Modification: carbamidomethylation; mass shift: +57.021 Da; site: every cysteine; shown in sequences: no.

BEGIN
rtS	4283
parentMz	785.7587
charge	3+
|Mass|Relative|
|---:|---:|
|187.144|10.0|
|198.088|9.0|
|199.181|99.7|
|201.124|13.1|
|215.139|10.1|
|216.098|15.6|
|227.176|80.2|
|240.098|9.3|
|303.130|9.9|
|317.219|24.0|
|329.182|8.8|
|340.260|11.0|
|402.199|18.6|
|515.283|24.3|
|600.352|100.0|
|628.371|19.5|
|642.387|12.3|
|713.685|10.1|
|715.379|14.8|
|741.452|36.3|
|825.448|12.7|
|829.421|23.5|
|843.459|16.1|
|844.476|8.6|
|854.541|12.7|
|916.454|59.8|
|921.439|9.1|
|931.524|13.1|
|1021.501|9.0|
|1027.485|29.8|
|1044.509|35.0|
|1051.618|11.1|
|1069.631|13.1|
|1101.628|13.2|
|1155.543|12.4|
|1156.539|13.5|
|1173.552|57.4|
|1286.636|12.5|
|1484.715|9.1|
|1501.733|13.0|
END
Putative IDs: {"LIISSQVINTLEQSNDPWGIK": "near certain, 99%"}
Elemental formula: C105H171N27O34 | Theoretical neutral mass: 2354.2482 Da | Precursor mass error: +2.6 ppm | Matched intensity: 84% | Bond coverage: 13 of 20 | Protein: PAS domain-containing protein (GPY51_04690, A0A6L9JNA1) | Location: 5-25 | Taxon: Photorhabdus laumondii | Precursor neutral mass: 2354.254 Da | Order taken from the database: S4-Q6, N9-T10, P17-W18, G19-K21
Interpreted peaks: int(TL-CO) = 187.144, int(SQ-H2O) = 198.088, a2 = 199.181, int(IS) = 201.124, int(TL) = 215.139, int(SQ) = 216.098, b2 = 227.176, int(SSQ) = 303.130, y3 = 317.219, int(INT) = 329.182, b3 = 340.260, int(SSQV) = 402.199, y5 = 600.352, b6 = 642.387, y6 = 715.379, b7 = 741.452, y7 = 829.421, b8 = 854.541, y8 = 916.454, y9-NH3 = 1027.485, y9 = 1044.509, b10-H2O = 1051.618, b10 = 1069.631, y10-H2O = 1155.543, y10-NH3 = 1156.539, y10 = 1173.552, y11 = 1286.636, y13-NH3 = 1484.715, y13 = 1501.733

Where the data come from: Organism(s): Photorhabdus laumondii. Protease used: trypsin. Mass spectrometer: Q Exactive.